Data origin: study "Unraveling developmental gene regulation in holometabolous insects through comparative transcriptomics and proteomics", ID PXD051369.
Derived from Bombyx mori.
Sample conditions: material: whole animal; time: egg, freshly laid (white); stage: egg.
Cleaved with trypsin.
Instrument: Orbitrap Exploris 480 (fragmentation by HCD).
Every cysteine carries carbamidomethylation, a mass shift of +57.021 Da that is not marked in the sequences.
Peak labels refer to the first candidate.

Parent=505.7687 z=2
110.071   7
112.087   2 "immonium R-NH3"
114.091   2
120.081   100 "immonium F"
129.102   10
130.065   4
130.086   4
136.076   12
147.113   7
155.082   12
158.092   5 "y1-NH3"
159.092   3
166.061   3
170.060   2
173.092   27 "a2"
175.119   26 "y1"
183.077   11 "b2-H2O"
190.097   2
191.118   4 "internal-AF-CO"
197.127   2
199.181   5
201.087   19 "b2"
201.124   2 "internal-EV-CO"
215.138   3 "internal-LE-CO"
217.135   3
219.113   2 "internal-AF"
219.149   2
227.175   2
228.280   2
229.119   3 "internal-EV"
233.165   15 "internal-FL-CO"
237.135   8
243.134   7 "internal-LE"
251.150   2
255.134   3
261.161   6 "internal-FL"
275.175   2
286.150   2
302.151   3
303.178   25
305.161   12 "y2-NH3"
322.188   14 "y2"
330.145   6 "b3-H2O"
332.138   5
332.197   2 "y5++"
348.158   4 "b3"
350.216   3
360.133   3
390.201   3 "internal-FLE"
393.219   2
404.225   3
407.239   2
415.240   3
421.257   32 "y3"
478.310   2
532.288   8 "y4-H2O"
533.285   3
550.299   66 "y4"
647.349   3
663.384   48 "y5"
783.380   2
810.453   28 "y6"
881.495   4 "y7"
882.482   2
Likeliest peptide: EAFLEVFR
Certainty: very strong, 99%
Also possible: -
Monoisotopic mass: 1009.5233 Da; Intensity explained: 74%; Backbone bonds with an ion: 7 of 7; Taxon: Bombyx mori; Neutral mass: 1009.523 Da; Order not fixed by the main ion series: none